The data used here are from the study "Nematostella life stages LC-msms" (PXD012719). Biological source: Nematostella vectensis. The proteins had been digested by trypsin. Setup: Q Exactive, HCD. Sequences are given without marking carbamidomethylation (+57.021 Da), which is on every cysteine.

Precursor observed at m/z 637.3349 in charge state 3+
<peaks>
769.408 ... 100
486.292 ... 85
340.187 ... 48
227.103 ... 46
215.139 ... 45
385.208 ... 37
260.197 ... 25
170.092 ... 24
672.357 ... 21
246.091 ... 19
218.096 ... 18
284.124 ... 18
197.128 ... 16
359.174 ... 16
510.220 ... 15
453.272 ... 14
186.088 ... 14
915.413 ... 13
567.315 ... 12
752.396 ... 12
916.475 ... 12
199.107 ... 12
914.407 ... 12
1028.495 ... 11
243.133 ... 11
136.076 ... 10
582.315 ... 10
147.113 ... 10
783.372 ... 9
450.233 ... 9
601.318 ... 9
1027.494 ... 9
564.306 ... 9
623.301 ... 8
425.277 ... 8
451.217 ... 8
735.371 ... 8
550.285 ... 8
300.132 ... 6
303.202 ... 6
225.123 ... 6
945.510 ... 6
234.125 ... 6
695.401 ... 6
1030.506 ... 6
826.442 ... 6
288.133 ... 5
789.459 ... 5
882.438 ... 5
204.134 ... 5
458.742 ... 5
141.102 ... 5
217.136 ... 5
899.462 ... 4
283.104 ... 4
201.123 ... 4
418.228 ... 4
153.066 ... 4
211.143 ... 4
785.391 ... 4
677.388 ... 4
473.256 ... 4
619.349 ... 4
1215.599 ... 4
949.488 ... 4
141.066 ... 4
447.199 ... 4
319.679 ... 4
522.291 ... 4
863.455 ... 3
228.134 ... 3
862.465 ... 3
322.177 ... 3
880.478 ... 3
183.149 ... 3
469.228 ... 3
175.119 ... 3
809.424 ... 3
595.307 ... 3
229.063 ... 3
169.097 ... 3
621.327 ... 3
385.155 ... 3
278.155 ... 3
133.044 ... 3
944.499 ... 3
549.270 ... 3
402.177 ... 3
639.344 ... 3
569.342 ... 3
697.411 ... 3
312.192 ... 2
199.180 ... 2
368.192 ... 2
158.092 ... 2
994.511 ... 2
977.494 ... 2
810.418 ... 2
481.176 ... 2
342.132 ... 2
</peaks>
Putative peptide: ELPELINANFPADPEIK
ID confidence: 0.99
Formula: C87H136N20O28 | Theoretical neutral mass: 1908.9833 Da | Precursor mass error: -0.2 ppm | Backbone bonds with an ion: 13 of 16 | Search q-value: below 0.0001 | From protein: S-formylglutathione hydrolase (NEMVEDRAFT_v1g243067, A7S5U3) | Protein's organism: Nematostella vectensis | Precursor neutral mass: 1908.983 Da
Ions assigned: 141.102 -> PA-CO internal; 147.113 -> y1; 158.092 -> NA-CO internal; 169.097 -> PA internal; 183.149 -> LP-CO internal; 186.088 -> NA internal; 199.107 -> PE-CO internal; 211.143 -> LP internal; 215.139 -> a2; 225.123 -> b2-H2O; 227.103 -> PE internal; 228.134 -> IN internal; 243.133 -> b2; 260.197 -> y2; 284.124 -> PAD internal; 300.132 -> NAN internal; 312.192 -> a3; 322.177 -> b3-H2O; 340.187 -> b3; 342.132 -> DPE internal; 385.208 -> y7²⁺; 447.199 -> NANF internal; 450.233 -> y8-NH3²⁺; 451.217 -> b4-H2O; 453.272 -> LPEL internal; 458.742 -> y8²⁺; 469.228 -> b4; 486.292 -> y4; 510.220 -> PADPE internal; 564.306 -> b5-H2O; 567.315 -> PELIN internal; 582.315 -> b5; 601.318 -> y5; 623.301 -> PADPEI internal; 672.357 -> y6; 677.388 -> b6-H2O; 695.401 -> b6; 769.408 -> y7; 862.465 -> b8-H2O; 863.455 -> b8-NH3; 880.478 -> b8; 916.475 -> y8; 977.494 -> b9-NH3; 994.511 -> b9; 1215.599 -> y11
Another precursor seems to contribute: NMLMSFMDVGK/2 at m/z 636.79, with 204.134 -> y2; 246.091 -> b2; 303.202 -> y3; 359.174 -> b3; 418.228 -> y4; 549.270 -> y5; 783.372 -> y7; 914.407 -> y8; 1027.494 -> y9